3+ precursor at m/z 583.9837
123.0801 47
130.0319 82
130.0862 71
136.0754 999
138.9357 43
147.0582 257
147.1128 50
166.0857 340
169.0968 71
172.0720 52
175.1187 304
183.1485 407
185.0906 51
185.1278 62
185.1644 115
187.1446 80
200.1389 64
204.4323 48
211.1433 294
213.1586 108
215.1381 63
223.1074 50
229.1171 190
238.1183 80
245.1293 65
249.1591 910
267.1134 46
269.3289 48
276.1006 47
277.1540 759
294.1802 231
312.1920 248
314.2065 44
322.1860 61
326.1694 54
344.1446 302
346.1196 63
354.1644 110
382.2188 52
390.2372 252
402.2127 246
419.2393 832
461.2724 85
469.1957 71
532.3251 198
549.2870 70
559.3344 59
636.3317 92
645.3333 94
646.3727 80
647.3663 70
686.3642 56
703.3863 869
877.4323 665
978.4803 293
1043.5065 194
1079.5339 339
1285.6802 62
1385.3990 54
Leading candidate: LYLAPLTTC[Propionamide]GNLPFR (90%)
PTMs: propionamide on C9
Error: +0.5 ppm
Intensity explained: 76%
Source protein: tRNA-dihydrouridine(47) synthase [NAD(P)(+)]-like (Dus3l, Q91XI1)
Location: 294-308
Fragment annotation:
imm Y	136.0754
int. AP	169.0968
int. GN	172.0720
y1	175.1187
int. PL-CO	183.1485
int. LA	185.1278
int. LT-CO	187.1446
int. PL	211.1433
int. LT	215.1381
int. PF	245.1293
a2	249.1591
int. TC[Propionamide]	276.1006
b2	277.1540
int. PLT-H2O	294.1802
int. PLT	312.1920
y2	322.1860
int. C[Propionamide]GN	346.1196
b3	390.2372
y3-NH3	402.2127
y3	419.2393
b4	461.2724
y4	532.3251
y11-H2O++	636.3317
y11++	645.3333
y5	646.3727
y6-NH3	686.3642
y6	703.3863
y7	877.4323
y8	978.4803
y9	1079.5339

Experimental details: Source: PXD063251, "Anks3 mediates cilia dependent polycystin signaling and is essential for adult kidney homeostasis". Origin (species): Mus musculus. The sample: strain: Pkd1 flox/flox; Pax8rtTA; TetOCre; material: primary kidney cell culture; extract: anti-Anks3 immunoprecipitate, 75 kDa gel band. Enzymatic digestion was performed using trypsin. The instrument was Q Exactive Plus.